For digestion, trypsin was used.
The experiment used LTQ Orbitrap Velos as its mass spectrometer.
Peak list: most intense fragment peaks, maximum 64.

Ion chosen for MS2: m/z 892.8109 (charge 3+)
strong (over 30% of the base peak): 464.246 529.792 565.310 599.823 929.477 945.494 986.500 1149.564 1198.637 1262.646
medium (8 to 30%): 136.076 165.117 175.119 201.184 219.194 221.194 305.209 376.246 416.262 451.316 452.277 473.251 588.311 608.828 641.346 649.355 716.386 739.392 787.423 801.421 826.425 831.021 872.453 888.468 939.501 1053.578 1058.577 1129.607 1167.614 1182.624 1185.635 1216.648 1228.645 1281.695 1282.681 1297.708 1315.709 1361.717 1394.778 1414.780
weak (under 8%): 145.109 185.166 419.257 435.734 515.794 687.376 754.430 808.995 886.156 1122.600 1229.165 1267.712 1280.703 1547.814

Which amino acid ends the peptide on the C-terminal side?
Arginine (R)

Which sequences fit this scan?
[iTRAQ8plex]-FTYATGIASVVIYGGANVGDQLR [very strong]

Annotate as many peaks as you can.
136.08 Y immonium
175.12 y1
305.21 whole tag
416.26 y3
452.28 b1
588.31 y5
687.38 y6
716.39 b3
787.42 b4
801.42 y7
872.45 y8
888.47 b5
929.48 y9
945.49 b6
986.50 y10
1058.58 b7
1129.61 b8
1149.56 y11
1198.64 b9-H2O
1216.65 b9
1262.65 y12
1297.71 b10-H2O
1315.71 b10
1361.72 y13
1414.78 b11
1547.81 y15

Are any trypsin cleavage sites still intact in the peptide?
Missed sites: 0.